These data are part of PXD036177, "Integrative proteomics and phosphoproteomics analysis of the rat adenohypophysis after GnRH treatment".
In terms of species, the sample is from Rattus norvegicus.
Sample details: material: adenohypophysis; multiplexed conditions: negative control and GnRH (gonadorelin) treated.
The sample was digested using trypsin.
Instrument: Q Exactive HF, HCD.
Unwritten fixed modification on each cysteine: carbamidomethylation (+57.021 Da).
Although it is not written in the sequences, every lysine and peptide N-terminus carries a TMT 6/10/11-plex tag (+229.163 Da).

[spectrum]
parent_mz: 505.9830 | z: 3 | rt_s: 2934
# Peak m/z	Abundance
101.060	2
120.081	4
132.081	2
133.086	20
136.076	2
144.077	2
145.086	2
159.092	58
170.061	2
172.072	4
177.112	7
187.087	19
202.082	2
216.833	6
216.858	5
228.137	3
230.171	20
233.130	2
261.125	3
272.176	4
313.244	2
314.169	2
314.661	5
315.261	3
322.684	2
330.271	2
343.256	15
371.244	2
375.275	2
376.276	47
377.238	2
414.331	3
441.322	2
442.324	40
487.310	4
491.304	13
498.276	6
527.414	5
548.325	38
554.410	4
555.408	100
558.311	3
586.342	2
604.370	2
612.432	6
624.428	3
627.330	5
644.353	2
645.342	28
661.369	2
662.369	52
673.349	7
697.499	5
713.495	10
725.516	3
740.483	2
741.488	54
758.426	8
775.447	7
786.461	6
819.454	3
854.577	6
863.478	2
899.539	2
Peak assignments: 144.077 -> internal NG-CO; 159.092 -> imm. W; 172.072 -> internal NG; 228.137 -> internal IN; 230.171 -> tag ion; 315.261 -> a1+; 322.684 -> y4-H2O++; 343.256 -> b1+; 376.276 -> y1+; 414.331 -> a2+; 442.324 -> b2+; 491.304 -> y2+; 527.414 -> a3+; 548.325 -> y3+; 555.408 -> b3+; 644.353 -> y4-H2O+; 645.342 -> y4-NH3+; 662.369 -> y4+; 713.495 -> a4+; 741.488 -> b4+; 758.426 -> y5-NH3+; 775.447 -> y5+; 854.577 -> b5+
Candidates, best first:
1) LVIWINGDK (prob. 99%)
Modified residues: only the fixed ones
Formula: C66[13C]8H120N14[15N]2O17
Intensity explained: 75%
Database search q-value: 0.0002
Protein match: Maltose/maltodextrin-binding periplasmic protein (malE, P0AEX9)
Position in protein: 33-41
Organism: Escherichia coli